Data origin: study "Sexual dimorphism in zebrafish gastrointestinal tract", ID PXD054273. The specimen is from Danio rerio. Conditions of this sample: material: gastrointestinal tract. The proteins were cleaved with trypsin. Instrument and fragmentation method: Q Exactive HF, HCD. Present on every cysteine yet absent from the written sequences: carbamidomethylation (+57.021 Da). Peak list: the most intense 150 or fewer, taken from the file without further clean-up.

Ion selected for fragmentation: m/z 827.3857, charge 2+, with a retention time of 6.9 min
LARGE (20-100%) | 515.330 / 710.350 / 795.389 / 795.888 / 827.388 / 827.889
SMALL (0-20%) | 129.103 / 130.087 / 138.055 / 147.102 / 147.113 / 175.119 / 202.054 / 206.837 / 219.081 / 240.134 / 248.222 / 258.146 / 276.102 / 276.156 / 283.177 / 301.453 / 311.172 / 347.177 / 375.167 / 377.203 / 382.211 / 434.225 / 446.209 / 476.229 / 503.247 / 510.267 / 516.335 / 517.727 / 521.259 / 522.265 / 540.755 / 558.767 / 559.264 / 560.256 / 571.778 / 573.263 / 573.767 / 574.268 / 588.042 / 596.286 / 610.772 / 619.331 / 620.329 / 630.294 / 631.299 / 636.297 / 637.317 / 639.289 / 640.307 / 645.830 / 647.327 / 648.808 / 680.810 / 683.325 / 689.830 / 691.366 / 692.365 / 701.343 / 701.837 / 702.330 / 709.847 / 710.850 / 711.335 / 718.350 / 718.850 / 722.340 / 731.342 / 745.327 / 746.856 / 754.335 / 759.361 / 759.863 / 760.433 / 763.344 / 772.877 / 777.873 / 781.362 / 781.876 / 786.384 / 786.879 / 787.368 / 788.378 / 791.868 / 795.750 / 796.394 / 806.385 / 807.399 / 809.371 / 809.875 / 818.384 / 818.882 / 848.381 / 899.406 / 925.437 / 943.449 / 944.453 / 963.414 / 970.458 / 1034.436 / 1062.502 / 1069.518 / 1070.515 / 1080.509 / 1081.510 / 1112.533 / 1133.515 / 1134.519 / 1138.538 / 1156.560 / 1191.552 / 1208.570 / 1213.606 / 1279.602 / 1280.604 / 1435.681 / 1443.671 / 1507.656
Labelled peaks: {"147.11": "y1", "276.16": "y2", "377.20": "y3", "434.23": "y4", "521.26": "y5", "620.33": "y6", "691.37": "y7", "806.39": "y8", "943.45": "y9", "1080.51": "y10", "540.76": "y10 2+", "1208.57": "y11", "1279.60": "y12", "640.31": "y12 2+", "689.83": "y13 2+", "1435.68": "y14", "718.35": "y14 2+", "791.87": "y15 2+", "219.08": "b2", "276.10": "b3", "375.17": "b4", "446.21": "b5", "574.27": "b6", "711.34": "b7", "848.38": "b8", "963.41": "b9", "1034.44": "b10", "517.73": "b10 2+", "1133.52": "b11", "610.77": "b12 2+", "639.29": "b13 2+", "1507.66": "b15", "754.34": "b15 2+", "129.10": "y1-H2O", "130.09": "y1-NH3", "258.15": "y2-H2O", "503.25": "y5-H2O", "925.44": "y9-H2O", "1062.50": "y10-H2O", "1191.55": "y11-NH3", "709.85": "y14-NH3 2+", "311.17": "b4-CH4SO", "382.21": "b5-CH4SO", "510.27": "b6-CH4SO", "647.33": "b7-CH4SO", "1069.52": "b11-CH4SO", "630.29": "b13-H2O 2+", "680.81": "b14-H2O 2+", "1443.67": "b15-CH4SO", "745.33": "b15-H2O 2+", "347.18": "a4", "683.33": "a7", "795.39": "prec-CH4SO 2+", "818.38": "prec-H2O 2+", "827.39": "prec 2+", "522.27": "y5 iso1", "692.37": "y7 iso1", "718.85": "y14 2+ iso1", "795.89": "prec-CH4SO 2+ iso1", "796.39": "prec-CH4SO 2+ iso2", "818.88": "prec-H2O 2+ iso1", "827.89": "prec 2+ iso1", "944.45": "y9 iso1", "1070.52": "b11-CH4SO iso1", "1081.51": "y10 iso1", "1134.52": "b11 iso1", "1280.60": "y12 iso1"}
Likeliest peptide: AM[Oxidation]GVAQHHDAVSGTEK
How sure: almost certain
Could also be: none
Precursor mass error: -0.5 ppm | Share of listed intensity explained: 77% | Cleavages seen: 15 of 15 | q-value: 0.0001 | Order not fixed by the main ion series: none